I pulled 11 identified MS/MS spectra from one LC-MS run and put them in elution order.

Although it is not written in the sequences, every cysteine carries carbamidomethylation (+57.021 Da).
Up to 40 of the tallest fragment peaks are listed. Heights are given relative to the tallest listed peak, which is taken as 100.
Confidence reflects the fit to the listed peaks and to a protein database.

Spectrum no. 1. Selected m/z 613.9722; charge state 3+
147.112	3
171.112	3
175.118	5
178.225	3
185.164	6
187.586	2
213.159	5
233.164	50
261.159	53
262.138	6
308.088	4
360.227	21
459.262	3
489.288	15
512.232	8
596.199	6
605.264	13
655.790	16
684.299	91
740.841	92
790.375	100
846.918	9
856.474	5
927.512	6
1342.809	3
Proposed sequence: FLVLGTGETCTGDSARR
Confidence in the match: 0.99
Mods: only the fixed ones
Precursor mass error: +0.1 ppm
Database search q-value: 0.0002
Protein match: Iron-sulfur-binding reductase (MSMEI_0673, I7FE09)
Protein's organism: Mycolicibacterium smegmatis
Neutral mass: 1838.895 Da
Marked peaks:
ion	m/z
y15^2+	790.375
y14^2+	740.841
y13^2+	684.299
b2	261.159
a2	233.164
b3	360.227
y12^2+	655.790
y4	489.288
y11^2+	605.264
y16^2+	846.918
y9^2+	512.232
internal-LV-28	185.164
y1	175.118
internal-LV	213.159
internal-LG	171.112

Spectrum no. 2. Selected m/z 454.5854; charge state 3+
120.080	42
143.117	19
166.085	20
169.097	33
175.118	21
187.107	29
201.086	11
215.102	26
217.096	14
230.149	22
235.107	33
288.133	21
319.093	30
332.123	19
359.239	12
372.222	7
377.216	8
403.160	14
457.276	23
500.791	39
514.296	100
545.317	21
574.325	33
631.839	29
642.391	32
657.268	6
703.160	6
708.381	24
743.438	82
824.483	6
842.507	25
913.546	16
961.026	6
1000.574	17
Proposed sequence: VDFSAVTKPIER
Confidence in the match: 0.99
Mods: none
Precursor mass error: -0.5 ppm
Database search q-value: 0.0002
Protein match: Long-chain acyl-CoA synthase (MSMEI_3678, I7G3K0)
Protein's organism: Mycolicibacterium smegmatis
Neutral mass: 1360.734 Da
Marked peaks:
ion	m/z
y4	514.296
y6	743.438
immonium F	120.080
y9^2+	500.791
internal-FS	235.107
y10^2+	574.325
y5	642.391
y11^2+	631.839
a2	187.107
b2	215.102
y7	842.507
y8^2+	457.276
internal-TK	230.149
y1	175.118
y9	1000.574
y8	913.546
internal-FS-18	217.096
y6^2+	372.222

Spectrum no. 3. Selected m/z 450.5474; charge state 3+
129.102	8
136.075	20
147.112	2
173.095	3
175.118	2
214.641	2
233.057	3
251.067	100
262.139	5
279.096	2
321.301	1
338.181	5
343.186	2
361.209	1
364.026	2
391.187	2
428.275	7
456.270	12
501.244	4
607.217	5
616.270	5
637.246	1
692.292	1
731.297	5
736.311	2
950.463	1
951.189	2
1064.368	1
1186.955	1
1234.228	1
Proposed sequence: RWIYDDYYR
Confidence in the match: 0.99
Mods: none
Precursor mass error: +0.2 ppm
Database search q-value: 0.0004
Protein match: Propane 2-monooxygenase, hydroxylase component large subunit (mimA, A0QTU8)
Protein's organism: Mycolicibacterium smegmatis
Neutral mass: 1348.620 Da
Marked peaks:
ion	m/z
immonium Y	136.075
b3	456.270
a3	428.275
y4	616.270
y5	731.297
y2	338.181
y3	501.244
y1	175.118
b2	343.186

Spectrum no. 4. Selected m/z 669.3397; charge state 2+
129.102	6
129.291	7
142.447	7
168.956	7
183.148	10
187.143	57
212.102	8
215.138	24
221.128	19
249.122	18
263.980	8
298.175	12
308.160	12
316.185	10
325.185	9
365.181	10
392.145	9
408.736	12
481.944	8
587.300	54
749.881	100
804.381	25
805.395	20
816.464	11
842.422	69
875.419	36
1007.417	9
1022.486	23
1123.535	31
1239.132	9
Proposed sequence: TITFADGDTIGAR
Confidence in the match: 0.90
Mods: none
Precursor mass error: +1.9 ppm
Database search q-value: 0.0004
Neutral mass: 1336.665 Da
Marked peaks:
ion	m/z
a2	187.143
y9	875.419
y11	1123.535
y8	804.381
b2	215.138
y10	1022.486
y6-17^2+	308.160
b3-18	298.175
b3	316.185

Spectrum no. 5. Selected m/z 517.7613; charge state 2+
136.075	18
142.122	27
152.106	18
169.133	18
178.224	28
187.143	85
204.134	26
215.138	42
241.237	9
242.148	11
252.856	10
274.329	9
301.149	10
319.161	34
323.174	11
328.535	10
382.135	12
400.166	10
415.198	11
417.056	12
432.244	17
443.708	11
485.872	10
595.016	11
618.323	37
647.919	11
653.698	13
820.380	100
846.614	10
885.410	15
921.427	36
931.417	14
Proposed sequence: LTSDWLDGK
Confidence in the match: 0.99
Mods: none
Precursor mass error: +0.0 ppm
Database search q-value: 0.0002
Protein match: ABC transporter domain protein (MSMEI_3568, I7GA58)
Protein's organism: Mycolicibacterium smegmatis
Neutral mass: 1033.508 Da
Marked peaks:
ion	m/z
y7	820.380
a2	187.143
b2	215.138
y5	618.323
y8	921.427
y3	319.161
y2	204.134
y4	432.244
internal-DWL	415.198
y3-18	301.149

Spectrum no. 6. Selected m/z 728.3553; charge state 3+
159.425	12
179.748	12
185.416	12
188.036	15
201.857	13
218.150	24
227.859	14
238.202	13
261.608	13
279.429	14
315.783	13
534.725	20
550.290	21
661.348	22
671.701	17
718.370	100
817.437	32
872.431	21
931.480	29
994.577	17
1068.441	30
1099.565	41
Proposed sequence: CVDKMGTEFLANVGTENVAK
Confidence in the match: 0.90
Mods: only the fixed ones
Precursor mass error: +1.9 ppm
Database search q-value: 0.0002
Protein match: Tripeptidyl-peptidase B Serine peptidase MEROPS family S33 (MSMEI_4195, I7G4U3)
Protein's organism: Mycolicibacterium smegmatis
Neutral mass: 2182.044 Da
Marked peaks:
ion	m/z
y7	718.370
y8	817.437
b9	1068.441
y9	931.480
y2	218.150
y6	661.348
b9^2+	534.725

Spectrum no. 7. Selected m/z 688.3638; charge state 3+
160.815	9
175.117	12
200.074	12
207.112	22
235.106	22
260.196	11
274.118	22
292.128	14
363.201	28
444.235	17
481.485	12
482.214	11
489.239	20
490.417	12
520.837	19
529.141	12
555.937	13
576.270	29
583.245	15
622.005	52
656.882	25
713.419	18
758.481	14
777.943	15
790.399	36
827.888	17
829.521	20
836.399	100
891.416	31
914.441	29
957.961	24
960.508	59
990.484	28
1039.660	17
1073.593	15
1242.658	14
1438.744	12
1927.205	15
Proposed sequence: AAEKYDVNVIGLTLSGEQR
Confidence in the match: 0.90
Mods: none
Precursor mass error: +0.0 ppm
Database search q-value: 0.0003
Protein match: Cyclopropane-fatty-acyl-phospholipid synthase 1 (MSMEG_1350, A0QS49)
Protein's organism: Mycolicibacterium smegmatis
Neutral mass: 2062.070 Da
Marked peaks:
ion	m/z
y9	960.508
y7	790.399
b8	891.416
y5	576.270
b9	990.484
y4	489.239
y10	1073.593
y1	175.117

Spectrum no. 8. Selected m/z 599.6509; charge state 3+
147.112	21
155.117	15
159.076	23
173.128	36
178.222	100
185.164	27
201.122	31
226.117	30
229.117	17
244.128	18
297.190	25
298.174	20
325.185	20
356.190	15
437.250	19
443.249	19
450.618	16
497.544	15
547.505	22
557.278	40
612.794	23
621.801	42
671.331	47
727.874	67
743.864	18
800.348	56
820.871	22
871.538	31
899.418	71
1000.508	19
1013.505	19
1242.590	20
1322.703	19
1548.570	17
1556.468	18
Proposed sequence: AATVLVETLVEHTEER
Confidence in the match: 0.90
Mods: none
Precursor mass error: -0.4 ppm
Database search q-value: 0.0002
Protein match: Heat-inducible transcription repressor HrcA (hrcA, A0R0T9)
Protein's organism: Mycolicibacterium smegmatis
Neutral mass: 1795.931 Da
Marked peaks:
ion	m/z
y7	899.418
y12^2+	727.874
y6	800.348
y11^2+	671.331
y10^2+	621.801
y9^2+	557.278
internal-TV-28	173.128
internal-TV	201.122
b3-18	226.117
y10-18^2+	612.794
y10	1242.590
b4-18	325.185
internal-LVET	443.249
b3	244.128
internal-VE	229.117

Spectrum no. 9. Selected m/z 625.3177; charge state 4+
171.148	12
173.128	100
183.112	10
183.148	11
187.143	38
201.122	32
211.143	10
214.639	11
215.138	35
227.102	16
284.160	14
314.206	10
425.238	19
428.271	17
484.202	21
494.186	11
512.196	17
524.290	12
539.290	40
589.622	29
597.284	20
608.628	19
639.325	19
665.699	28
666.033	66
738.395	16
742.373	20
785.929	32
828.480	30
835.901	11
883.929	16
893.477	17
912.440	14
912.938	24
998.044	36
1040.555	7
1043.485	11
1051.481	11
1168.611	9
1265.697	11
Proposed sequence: TLVVDFGPADGGHYLLGENDPRR
Confidence in the match: 0.90
Mods: none
Precursor mass error: +2.7 ppm
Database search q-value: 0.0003
Neutral mass: 2497.242 Da
Marked peaks:
ion	m/z
a2	187.143
b2	215.138
y16^3+	589.622
y17^2+ iso1	912.938
y13^2+	742.373
y5-18	639.325
y17^3+	608.628
y3	428.271
y16^2+	883.929
y17^2+	912.440
y19^2+	1043.485
y3^2+	214.639
b3	314.206

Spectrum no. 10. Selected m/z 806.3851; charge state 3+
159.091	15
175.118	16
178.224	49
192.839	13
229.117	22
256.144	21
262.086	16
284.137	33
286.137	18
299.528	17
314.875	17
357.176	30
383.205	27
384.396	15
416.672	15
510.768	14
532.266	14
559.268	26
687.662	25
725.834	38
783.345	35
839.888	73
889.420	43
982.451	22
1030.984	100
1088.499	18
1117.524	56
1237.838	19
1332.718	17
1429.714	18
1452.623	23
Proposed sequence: AGIDPWVIDFGEPDKVEGGMER
Confidence in the match: 0.90
Mods: none
Precursor mass error: -1.4 ppm
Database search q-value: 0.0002
Neutral mass: 2416.133 Da
Marked peaks:
ion	m/z
y18^2+	1030.984
y15^2+	839.888
y10	1117.524
y16^2+	889.420
y13^2+	725.834
y14^2+	783.345
internal-PW	284.137
b4	357.176
internal-PWV	383.205
y10^2+	559.268
y17^2+	982.451
internal-ID	229.117
internal-PW-28	256.144
y19^2+	1088.499
internal-GID	286.137
y1	175.118
immonium W	159.091

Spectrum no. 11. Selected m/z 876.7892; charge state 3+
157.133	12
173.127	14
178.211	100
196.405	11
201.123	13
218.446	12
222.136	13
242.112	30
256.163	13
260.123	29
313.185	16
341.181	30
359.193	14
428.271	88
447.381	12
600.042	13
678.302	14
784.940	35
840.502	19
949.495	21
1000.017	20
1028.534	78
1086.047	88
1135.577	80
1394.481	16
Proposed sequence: TGTVVDGTDVDAITTAVGDLLADPRR
Confidence in the match: 0.90
Mods: none
Precursor mass error: +2.1 ppm
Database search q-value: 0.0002
Protein match: GDP-mannose-dependent alpha-(1-6)-phosphatidylinositol monomannoside mannosyltransferase (pimB, A0R043)
Protein's organism: Mycolicibacterium smegmatis
Neutral mass: 2627.346 Da
Marked peaks:
ion	m/z
y21^2+	1086.047
y3	428.271
y22^2+	1135.577
y20^2+	1028.534
y15^2+	784.940
b3-18	242.112
b4-18	341.181
b3	260.123
y18^2+	949.495
y19^2+	1000.017
y7	840.502
internal-TV-28	173.127
b4	359.193
internal-TV	201.123

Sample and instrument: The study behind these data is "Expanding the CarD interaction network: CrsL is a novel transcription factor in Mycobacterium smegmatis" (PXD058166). The sample was prepared from Mycolicibacterium smegmatis. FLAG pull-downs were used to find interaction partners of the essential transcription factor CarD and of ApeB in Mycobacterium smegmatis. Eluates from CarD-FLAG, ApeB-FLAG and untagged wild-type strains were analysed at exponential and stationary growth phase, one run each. Conditions of this sample: material: cells; genotype: wild type (untagged); time: stationary phase (24 h); medium: Middlebrook 7H9 with 0.2% glycerol and 0.05% Tween 80; extract: anti-FLAG immunoprecipitation eluate. Protease: trypsin. Setup: Orbitrap Fusion Lumos, HCD.